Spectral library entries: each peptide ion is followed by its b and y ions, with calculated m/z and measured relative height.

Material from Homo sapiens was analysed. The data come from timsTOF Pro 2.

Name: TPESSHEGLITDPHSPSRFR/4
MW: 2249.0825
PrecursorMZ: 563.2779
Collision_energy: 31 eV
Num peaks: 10
443.736 35 y7++
492.262 90 y8++
600.299 40 y10++
634.294 100 b12++
741.894 40 y13++
749.405 32 y6
806.416 49 y14++
886.464 29 y7
938.421 35 b9
983.517 4 y8

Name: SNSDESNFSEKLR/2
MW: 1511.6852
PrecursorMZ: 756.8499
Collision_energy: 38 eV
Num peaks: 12
289.114 17 b3
404.141 39 b4
416.298 50 y3
632.373 100 y5
779.441 43 y6
881.327 35 b8
893.484 17 y7
980.516 23 y8
1097.402 43 b10
1109.559 50 y9
1224.585 34 y10
1311.618 22 y11

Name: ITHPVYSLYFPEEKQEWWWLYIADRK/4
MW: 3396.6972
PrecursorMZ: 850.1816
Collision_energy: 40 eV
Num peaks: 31
215.139 8 b2
303.214 48 y2
352.198 65 b3
383.216 61 y6++
399.711 66 b7++
418.241 51 y3
489.278 42 y4
532.798 100 y8++
537.785 71 b9++
602.362 21 y5
611.319 6 b10++
625.838 44 y9++
711.382 49 b6
765.425 49 y6
783.399 78 y11++
798.414 35 b7
878.509 55 y7
911.475 81 y13++
911.499 7 b8
981.486 75 b16++
1064.589 12 y8
1074.526 51 b17++
1074.562 53 b9
1089.044 18 y16++
1167.565 42 b18++
1221.630 42 b10
1260.605 16 b19++
1317.147 57 b20++
1425.700 30 y21++
1436.747 21 y10
1576.768 13 b13

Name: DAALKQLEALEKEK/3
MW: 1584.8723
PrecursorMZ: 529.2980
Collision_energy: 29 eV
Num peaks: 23
258.108 36 b3
359.211 51 y6++
370.719 70 b7++
371.193 21 b4
404.250 34 y3
480.274 47 y8++
499.287 31 b5
533.293 58 y4
544.303 49 y9++
608.351 49 y10++
627.346 63 b6
646.377 58 y5
664.893 47 y11++
700.411 100 y12++
717.414 92 y6
720.391 32 b13++
740.430 57 b7
846.457 65 y7
869.473 22 b8
940.510 18 b9
959.541 37 y8
1087.599 41 y9
1215.694 50 y10

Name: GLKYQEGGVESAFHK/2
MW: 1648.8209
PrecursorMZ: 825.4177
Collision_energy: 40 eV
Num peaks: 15
462.271 60 b4
589.309 34 y5
590.330 29 b5
718.352 51 y6
719.372 24 b6
776.394 45 b7
817.420 100 y7
874.442 35 y8
931.463 52 y9
932.484 27 b9
1060.506 10 y10
1061.526 27 b10
1188.564 35 y11
1219.595 13 b12
1351.628 33 y12

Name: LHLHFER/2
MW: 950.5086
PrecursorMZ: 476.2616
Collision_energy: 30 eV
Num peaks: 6
251.150 50 b2
364.234 100 b3
451.230 32 y3
588.289 49 y4
701.373 57 y5
838.432 28 y6

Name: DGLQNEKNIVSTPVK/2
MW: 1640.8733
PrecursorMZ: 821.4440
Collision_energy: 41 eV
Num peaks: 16
343.234 86 y3
414.198 61 b4
444.282 18 y4
528.241 70 b5
531.314 100 y5
630.382 45 y6
743.466 38 y7
785.379 34 b7
857.509 38 y8
899.422 31 b8
985.604 51 y9
1012.506 34 b9
1111.574 59 b10
1114.647 45 y10
1228.690 34 y11
1299.654 37 b12